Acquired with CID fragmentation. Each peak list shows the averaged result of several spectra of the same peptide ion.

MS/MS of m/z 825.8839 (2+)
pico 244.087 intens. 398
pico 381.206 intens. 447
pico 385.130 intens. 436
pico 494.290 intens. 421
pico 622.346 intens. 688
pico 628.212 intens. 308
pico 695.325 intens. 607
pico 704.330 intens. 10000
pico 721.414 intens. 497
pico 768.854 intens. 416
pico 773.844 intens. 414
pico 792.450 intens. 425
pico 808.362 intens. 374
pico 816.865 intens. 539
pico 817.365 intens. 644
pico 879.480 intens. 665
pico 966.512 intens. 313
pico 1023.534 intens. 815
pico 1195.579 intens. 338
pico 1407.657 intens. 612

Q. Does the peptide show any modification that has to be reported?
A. No, nothing to report.

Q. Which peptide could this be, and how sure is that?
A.
1) NEPDGDGSSAVQLYAK (99%)

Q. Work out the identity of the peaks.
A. b2 244.087, y3 381.206, int PDGD 385.130, y4 494.290, y5 622.346, b6 628.212, y14-H2O++ 695.325, y14++ 704.330, y6 721.414, y15++ 768.854, y7 792.450, precursor-H2O++ 816.865, precursor-NH3++ 817.365, y8 879.480, y9 966.512, y10 1023.534, y12 1195.579, y14 1407.657